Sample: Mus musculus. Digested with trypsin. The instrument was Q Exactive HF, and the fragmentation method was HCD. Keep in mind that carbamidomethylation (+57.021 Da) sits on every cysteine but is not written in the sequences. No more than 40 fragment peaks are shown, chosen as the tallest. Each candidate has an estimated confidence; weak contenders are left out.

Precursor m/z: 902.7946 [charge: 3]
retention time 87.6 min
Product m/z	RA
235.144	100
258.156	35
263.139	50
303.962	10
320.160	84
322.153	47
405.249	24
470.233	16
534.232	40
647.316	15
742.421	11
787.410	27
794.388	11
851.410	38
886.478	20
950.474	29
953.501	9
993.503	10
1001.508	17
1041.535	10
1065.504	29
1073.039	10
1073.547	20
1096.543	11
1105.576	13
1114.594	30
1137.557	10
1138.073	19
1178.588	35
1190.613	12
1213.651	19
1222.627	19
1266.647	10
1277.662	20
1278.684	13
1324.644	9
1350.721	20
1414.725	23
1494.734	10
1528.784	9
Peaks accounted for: y2 = 322.153 | y4 = 534.232 | y5 = 647.316 | y6 = 794.388 | y7 = 851.410 | y8 = 950.474 | y9 = 1065.504 | y10 = 1178.588 | y11 = 1277.662 | y12 = 1414.725 | y18^2+ = 1073.039 | y19^2+ = 1137.557 | y21^2+ = 1222.627 | b2 = 263.139 | b3 = 320.160 | b13 = 1528.784 | b22^2+ = 1266.647 | y2-64 = 258.156 | y4-64 = 470.233 | y7-64 = 787.410 | y8-64 = 886.478 | y9-64 = 1001.508 | y10-64 = 1114.594 | y11-64 = 1213.651 | y12-64 = 1350.721 | y21-64^2+ = 1190.613 | a2 = 235.144 | y18^2+ isotope = 1073.547
Leading candidate: VYGIENQDFLLHVLDVGFLPDM[Oxidation]R (confident, 99%)
PTMs: oxidation on M22
Precursor mass error: +3.6 ppm
Intensity explained: 84%
From protein: Ryanodine receptor 1 (Ryr1, E9PZQ0)
Observed mass: 2705.362 Da